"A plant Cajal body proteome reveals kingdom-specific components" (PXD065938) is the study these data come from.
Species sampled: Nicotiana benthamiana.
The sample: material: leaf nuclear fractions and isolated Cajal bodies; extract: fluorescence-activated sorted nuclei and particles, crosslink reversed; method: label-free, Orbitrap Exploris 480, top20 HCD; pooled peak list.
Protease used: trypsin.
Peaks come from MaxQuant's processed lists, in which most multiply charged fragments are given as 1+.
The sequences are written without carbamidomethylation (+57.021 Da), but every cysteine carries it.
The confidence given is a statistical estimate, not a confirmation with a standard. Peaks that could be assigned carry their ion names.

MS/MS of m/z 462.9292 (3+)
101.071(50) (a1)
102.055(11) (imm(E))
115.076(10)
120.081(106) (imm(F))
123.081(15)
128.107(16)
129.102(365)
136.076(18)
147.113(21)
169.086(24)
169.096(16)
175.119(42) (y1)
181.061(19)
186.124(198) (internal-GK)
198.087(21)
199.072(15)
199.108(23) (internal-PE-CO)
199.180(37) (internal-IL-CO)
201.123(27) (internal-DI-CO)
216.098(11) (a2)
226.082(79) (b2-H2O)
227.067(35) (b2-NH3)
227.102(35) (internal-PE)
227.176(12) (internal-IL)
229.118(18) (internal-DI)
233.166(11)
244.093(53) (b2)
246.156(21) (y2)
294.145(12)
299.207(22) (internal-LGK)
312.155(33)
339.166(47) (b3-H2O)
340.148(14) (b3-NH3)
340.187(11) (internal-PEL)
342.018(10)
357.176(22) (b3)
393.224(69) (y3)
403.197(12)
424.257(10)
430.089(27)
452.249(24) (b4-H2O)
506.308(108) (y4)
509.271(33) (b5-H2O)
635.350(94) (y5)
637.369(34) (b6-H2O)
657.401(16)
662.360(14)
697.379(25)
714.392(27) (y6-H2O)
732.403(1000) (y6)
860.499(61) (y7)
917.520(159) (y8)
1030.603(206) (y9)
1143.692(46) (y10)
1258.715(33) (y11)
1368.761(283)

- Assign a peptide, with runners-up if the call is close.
  * QDILGKPELFAR 0.99

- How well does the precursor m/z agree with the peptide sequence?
  The theoretical value, m/z 462.9295, yields a relative error of -0.7 ppm.

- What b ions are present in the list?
  b2 and b3.